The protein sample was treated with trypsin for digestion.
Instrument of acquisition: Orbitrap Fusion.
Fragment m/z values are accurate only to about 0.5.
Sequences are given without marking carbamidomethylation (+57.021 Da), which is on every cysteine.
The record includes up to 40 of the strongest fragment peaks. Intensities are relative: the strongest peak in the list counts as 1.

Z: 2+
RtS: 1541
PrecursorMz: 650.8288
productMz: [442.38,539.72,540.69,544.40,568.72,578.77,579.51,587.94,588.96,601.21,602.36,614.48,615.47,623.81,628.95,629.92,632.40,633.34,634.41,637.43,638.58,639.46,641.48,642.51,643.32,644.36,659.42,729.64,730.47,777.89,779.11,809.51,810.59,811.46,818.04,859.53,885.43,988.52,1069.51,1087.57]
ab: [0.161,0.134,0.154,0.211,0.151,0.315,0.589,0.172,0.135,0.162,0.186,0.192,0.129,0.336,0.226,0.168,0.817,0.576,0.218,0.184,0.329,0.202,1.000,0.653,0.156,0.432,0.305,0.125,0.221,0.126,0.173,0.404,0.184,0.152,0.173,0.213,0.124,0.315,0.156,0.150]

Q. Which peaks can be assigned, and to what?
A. 602.36 is y(6) | 659.42 is y(7) | 730.47 is y(8) | 859.53 is y(9) | 988.52 is y(10) | 1087.57 is y(11) | 544.40 is y(11)(2+) | 442.38 is b(4) | 885.43 is b(9) | 1069.51 is b(11)

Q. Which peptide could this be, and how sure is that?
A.
1. VNVEEAGGEALGR (confident)

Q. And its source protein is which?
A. Globin B1 (LOC100068926, F6RF57), residues 19 to 31; number of other genes with the same peptide: 3.